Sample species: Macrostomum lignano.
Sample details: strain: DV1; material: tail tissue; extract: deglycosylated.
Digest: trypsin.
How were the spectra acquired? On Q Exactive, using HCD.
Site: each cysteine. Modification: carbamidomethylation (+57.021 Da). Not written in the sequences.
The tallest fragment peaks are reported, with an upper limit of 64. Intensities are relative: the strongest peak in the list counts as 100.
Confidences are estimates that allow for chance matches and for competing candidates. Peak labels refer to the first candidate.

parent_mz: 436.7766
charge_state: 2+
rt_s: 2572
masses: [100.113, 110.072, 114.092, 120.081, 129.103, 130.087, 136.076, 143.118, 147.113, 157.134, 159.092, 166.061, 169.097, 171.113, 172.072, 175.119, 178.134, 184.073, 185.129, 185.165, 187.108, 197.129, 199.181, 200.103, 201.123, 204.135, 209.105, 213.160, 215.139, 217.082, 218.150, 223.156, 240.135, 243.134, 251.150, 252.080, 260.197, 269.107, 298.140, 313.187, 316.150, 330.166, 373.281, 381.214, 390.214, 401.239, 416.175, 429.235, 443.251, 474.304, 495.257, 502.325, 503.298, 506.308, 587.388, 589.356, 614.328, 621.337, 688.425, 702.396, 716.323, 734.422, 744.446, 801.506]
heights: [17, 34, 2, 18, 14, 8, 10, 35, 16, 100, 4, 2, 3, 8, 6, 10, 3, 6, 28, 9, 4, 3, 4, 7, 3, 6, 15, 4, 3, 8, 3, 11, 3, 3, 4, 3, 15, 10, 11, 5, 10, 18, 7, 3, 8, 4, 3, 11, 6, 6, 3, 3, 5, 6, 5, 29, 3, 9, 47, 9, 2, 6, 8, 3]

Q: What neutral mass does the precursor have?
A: With 1.00728 as the proton mass, (m/z − 1.00728) × 2 = 871.539 Da.

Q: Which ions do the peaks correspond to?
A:
y1 147.113
y2 260.197
y3 373.281
y4 502.325
y5 589.356
y6 688.425
y7 801.506
b2 185.129
y1-H2O 129.103
y1-NH3 130.087
a2 157.134
VSE-H2O internal 298.140
VSE internal 316.150
SEL internal 330.166
LVSE internal 429.235
SELL internal 443.251

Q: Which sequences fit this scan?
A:
1) ALVSELLK: very strong

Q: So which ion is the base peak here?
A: At m/z 157.134 the ion is a2, which denotes the first 2 residues (AL), charge 1+, minus CO.

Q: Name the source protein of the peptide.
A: Spectrin beta chain (BOX15_Mlig003403g1, A0A267EED9), residues 398 to 405 (not unique: other genes encoding it, 1).